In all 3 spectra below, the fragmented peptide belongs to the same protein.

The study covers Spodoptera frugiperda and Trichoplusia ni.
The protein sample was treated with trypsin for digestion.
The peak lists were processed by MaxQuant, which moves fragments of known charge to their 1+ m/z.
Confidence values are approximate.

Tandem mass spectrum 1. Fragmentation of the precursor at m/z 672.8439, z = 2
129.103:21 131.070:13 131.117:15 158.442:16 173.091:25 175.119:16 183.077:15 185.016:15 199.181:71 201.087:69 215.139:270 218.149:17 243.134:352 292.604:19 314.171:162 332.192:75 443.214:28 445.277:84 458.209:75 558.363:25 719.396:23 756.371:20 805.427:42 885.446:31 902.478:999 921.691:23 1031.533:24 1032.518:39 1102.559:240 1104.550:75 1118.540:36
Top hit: LEAEPSC(+57.02)IINAK 99%
Ion assignments: 129.103 = y1-H2O, 173.091 = int(EA-CO), 183.077 = int(EA-H2O), 201.087 = int(EA), 215.139 = a2, 218.149 = y2, 243.134 = b2, 314.171 = b3, 332.192 = y3, 443.214 = b4, 445.277 = y4, 458.209 = int(PSC(+57.02)I), 558.363 = y5, 805.427 = y7, 885.446 = y8-NH3, 902.478 = y8, 1102.559 = y10

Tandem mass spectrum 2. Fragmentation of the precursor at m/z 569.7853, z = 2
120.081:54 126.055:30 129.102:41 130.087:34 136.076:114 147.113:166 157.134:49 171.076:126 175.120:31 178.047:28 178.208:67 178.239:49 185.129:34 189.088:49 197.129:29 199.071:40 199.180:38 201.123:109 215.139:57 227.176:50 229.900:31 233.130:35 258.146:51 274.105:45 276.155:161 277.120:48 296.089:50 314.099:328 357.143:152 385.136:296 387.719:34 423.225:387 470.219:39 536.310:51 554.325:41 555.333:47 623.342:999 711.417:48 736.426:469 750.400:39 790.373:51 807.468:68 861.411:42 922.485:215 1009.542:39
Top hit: ESDAISIFEK 99%
Ion assignments: 120.081 = immonium F, 129.102 = y1-H2O, 130.087 = y1-NH3, 147.113 = y1, 157.134 = int(AI-CO), 185.129 = int(AI), 189.088 = a2, 199.071 = b2-H2O, 201.123 = int(IS), 258.146 = y2-H2O, 274.105 = int(SDA), 276.155 = y2, 277.120 = int(FE), 314.099 = b3-H2O, 385.136 = b4-H2O, 423.225 = y3, 536.310 = y4, 623.342 = y5, 736.426 = y6, 807.468 = y7, 922.485 = y8

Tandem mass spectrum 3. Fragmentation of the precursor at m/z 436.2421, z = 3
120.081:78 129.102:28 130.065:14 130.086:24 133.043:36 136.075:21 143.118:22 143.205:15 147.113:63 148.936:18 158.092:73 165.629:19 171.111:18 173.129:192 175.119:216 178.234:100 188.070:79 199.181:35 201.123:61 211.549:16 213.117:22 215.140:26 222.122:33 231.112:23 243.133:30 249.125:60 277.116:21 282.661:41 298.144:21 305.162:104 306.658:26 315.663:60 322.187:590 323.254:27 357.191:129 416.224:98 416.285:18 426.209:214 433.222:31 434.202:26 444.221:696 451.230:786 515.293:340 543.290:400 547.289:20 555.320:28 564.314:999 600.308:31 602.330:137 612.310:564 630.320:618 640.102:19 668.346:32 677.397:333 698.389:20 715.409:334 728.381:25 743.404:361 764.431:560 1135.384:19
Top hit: RAESVSLIEFR 99%
Ion assignments: 120.081 = immonium F, 158.092 = y1-NH3, 173.129 = int(SL-CO), 175.119 = y1, 201.123 = int(SL), 215.140 = int(IE-CO), 243.133 = int(IE), 282.661 = y4^2, 305.162 = y2-NH3, 306.658 = b6-H2O^2, 315.663 = b6^2, 322.187 = y2, 357.191 = b3, 416.224 = a4, 426.209 = b4-H2O, 433.222 = y3-H2O, 434.202 = y3-NH3, 444.221 = b4, 451.230 = y3, 515.293 = a5, 543.290 = b5, 547.289 = y4-NH3, 564.314 = y4, 602.330 = a6, 612.310 = b6-H2O, 630.320 = b6, 677.397 = y5, 715.409 = a7, 743.404 = b7, 764.431 = y6

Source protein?
Uncharacterized protein LOC113503913 isoform X1 (LOC113503913, A0A7E5WM65, Trichoplusia ni).